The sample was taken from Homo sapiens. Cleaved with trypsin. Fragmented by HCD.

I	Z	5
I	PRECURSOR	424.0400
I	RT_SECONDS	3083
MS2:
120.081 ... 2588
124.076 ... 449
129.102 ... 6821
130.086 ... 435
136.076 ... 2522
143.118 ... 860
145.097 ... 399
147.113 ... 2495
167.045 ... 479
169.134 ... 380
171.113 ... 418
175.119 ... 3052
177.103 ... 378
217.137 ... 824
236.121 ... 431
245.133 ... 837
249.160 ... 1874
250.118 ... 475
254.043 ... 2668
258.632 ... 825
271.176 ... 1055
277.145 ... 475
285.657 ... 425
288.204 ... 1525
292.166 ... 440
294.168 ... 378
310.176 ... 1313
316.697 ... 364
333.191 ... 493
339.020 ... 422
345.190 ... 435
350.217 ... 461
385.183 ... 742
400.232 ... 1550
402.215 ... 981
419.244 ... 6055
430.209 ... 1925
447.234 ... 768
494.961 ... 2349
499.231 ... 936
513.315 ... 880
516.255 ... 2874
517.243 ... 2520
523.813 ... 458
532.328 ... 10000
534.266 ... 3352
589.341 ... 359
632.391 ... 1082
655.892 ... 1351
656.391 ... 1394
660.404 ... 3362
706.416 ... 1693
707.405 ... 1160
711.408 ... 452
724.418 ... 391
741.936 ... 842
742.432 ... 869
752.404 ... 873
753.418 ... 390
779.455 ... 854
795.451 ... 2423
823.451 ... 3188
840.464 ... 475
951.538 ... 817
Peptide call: KGFNSVATARIFYKLMLR selected as M+1 (medium); KGFN(deam)SVATARIFYKLMLR (very low)
The extra dalton could be deamidation or an isotope peak.
Protein match: Epoxide hydrolase 1 (EPHX1, P07099)
Position in protein: 197-214
Precursor neutral mass: 2115.164 Da (M+1 peak)
Ions assigned under the best match: F immonium = 120.081; Y immonium = 136.076; int. VA-CO = 143.118; int. VA = 171.113; y1 = 175.119; int. LM-CO = 217.137; int. LM = 245.133; b5-H2O++ = 258.632; y2-NH3 = 271.176; y2 = 288.204; int. YK = 292.166; b3 = 333.191; int. ATAR = 400.232; y3-NH3 = 402.215; y3 = 419.244; b4-NH3 = 430.209; b4 = 447.234; y12+++ = 494.961; b5-H2O = 516.255; b5-NH3 = 517.243; y4 = 532.328; b5 = 534.266; y10++ = 655.892; y10++ 13C = 656.391; y11++ = 706.416; y12++ = 741.936; y12++ 13C = 742.432; b15-NH3++ = 840.464